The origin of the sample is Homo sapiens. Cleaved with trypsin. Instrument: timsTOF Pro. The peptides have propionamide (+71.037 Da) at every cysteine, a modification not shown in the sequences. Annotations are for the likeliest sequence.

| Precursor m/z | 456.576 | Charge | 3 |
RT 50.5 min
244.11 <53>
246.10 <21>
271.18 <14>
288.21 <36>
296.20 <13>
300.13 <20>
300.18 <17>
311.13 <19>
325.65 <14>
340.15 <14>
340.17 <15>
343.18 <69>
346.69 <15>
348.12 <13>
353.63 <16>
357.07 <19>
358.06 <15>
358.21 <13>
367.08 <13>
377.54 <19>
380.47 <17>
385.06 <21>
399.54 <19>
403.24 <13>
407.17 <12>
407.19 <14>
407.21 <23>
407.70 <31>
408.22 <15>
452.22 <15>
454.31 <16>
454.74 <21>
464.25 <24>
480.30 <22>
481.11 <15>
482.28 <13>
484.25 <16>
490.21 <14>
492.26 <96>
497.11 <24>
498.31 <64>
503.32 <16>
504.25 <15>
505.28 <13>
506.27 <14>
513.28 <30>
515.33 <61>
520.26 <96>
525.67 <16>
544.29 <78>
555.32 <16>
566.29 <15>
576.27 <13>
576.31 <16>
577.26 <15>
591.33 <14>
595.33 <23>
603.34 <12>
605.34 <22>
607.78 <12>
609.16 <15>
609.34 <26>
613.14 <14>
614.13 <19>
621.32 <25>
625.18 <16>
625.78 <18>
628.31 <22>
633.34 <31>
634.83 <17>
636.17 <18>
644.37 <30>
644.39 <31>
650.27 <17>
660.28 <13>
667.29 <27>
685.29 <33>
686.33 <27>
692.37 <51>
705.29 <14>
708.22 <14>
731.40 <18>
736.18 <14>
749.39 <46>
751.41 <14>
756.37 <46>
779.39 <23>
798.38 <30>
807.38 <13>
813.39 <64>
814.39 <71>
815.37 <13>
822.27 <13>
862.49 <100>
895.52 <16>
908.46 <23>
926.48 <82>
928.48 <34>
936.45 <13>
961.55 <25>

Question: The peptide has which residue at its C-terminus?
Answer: Lysine, written K.

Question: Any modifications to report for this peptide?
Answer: Yes, this peptide carries oxidation on M11.

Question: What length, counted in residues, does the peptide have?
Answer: It has 12 residues.

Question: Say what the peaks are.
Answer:
| m/z | ion |
|---|---|
| 544.29 | y4 |
| 756.37 | y6 +PD |
| 813.39 | y7 +G |
| 407.21 | y7++ |
| 926.48 | y8 +L |
| 513.28 | y9++ +V |
| 634.83 | y11++ +GW |
| 343.18 | b3 +VGW |
| 555.32 | b5 +VL |
| 692.37 | y6-CH4SO |
| 749.39 | y7-CH4SO |
| 908.46 | y8-H2O |
| 454.74 | y8-H2O++ |
| 961.55 | y9-CH4SO |

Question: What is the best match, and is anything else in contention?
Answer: VGWVLGPDHIM[Oxidation]K (very strong, 99%)

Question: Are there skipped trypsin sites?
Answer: The peptide contains none.

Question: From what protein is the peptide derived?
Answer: Kynurenine--oxoglutarate transaminase 1 (KYAT1, Q16773), residues 256 to 267.

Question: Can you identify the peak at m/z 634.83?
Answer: That's y11++ at m/z 634.83, in other words the last 11 residues (GWVLGPDHIMK), charge 2+.